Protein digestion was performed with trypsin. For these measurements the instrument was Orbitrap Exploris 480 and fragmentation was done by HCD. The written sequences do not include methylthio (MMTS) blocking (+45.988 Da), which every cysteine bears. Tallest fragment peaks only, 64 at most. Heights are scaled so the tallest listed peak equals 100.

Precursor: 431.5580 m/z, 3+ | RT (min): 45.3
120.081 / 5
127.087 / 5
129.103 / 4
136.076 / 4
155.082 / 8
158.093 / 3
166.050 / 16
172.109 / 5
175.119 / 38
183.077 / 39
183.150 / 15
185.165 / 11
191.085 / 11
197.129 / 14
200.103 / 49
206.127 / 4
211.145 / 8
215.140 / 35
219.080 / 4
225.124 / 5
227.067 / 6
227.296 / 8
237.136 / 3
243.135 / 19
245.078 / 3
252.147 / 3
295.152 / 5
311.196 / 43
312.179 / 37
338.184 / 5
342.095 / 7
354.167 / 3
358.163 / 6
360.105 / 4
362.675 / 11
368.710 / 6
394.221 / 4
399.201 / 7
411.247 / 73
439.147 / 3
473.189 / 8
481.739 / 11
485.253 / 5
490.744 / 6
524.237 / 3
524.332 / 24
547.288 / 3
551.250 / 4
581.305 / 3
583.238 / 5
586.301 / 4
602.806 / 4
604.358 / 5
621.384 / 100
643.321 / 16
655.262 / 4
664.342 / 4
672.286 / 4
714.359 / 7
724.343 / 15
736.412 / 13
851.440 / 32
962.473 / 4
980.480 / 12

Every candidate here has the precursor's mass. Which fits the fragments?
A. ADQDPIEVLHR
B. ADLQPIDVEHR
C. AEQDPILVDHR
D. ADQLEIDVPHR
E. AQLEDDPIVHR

Option E. Matching b and y ions: 3 for A, 2 for B, 2 for C, 4 for D and 15 for E.

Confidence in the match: firm
Assigned peaks: y5+ 621.384; y3+ 411.247; b2+ 200.103; y5++ 311.196; b2-NH3+ 183.077; y1+ 175.119; y2+ 312.179; LE-CO internal 215.140; y7+ 851.440; y4+ 524.332; LE internal 243.135; PI-CO internal 183.150; y6+ 736.412; y8+ 980.480; y8-H2O++ 481.739; LEDD internal 473.189; PI internal 211.145; EDD-H2O internal 342.095; ED-H2O internal 227.067; LED internal 358.163; y6++ 368.710; y8++ 490.744; LE-H2O internal 225.124; y2-NH3+ 295.152; a2+ 172.109; y5-NH3+ 604.358; EDD internal 360.105; y8-H2O+ 962.473; b6+ 672.286; y10-NH3++ 602.806; b6-NH3+ 655.262; y3++ 206.127; y3-NH3+ 394.221; y9++ 547.288; ED internal 245.078; y1-NH3+ 158.093; VH internal 237.136